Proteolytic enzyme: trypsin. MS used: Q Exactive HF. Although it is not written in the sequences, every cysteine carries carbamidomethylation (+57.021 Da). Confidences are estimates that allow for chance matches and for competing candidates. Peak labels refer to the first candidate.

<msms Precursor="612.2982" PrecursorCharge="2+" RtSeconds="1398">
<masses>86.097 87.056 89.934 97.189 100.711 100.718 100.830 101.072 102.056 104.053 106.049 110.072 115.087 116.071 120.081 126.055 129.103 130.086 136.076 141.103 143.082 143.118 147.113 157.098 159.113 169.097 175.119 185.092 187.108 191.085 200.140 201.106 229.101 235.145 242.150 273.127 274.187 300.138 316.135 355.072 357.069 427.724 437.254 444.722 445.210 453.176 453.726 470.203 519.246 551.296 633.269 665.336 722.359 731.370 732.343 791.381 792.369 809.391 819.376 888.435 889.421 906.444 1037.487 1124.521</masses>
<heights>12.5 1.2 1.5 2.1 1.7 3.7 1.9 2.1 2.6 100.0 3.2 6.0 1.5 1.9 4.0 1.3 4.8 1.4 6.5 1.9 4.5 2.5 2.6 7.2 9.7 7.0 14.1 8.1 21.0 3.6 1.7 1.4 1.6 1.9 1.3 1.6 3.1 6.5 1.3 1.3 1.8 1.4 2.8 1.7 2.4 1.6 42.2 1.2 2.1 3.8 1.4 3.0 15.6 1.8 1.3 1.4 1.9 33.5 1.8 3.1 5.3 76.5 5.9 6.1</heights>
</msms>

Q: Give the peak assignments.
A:
175.119: y1 +R
274.187: y2 +V
437.254: y3 +Y
551.296: y4 +N
665.336: y5 +N
722.359: y6 +G
809.391: y7 +S
906.444: y8 +P
453.726: y8++
1037.487: y9 +M
519.246: y9++
1124.521: y10 +S
187.108: b2 +VS
791.381: y7-H2O
792.369: y7-NH3
888.435: y8-H2O
889.421: y8-NH3
444.722: y8-H2O++
445.210: y8-NH3++
169.097: b2-H2O
300.138: b3-H2O
159.113: a2
157.098: int. PS-CO
185.092: int. PS
201.106: int. MP-CO
229.101: int. MP
316.135: int. SMP
470.203: int. PSGNN
87.056: immonium N
104.053: immonium M
136.076: immonium Y

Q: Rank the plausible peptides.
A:
1) VSMPSGNNYVR, very high, 99%

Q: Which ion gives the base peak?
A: Peak m/z 104.053 -> immonium M: the immonium ion of methionine.

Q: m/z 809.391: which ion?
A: The ion y7 accounts for m/z 809.391: the last 7 residues (SGNNYVR), charge 1+.

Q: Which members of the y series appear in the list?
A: y1, y2, y3, y4, y5, y6, y7, y8, y9 and y10.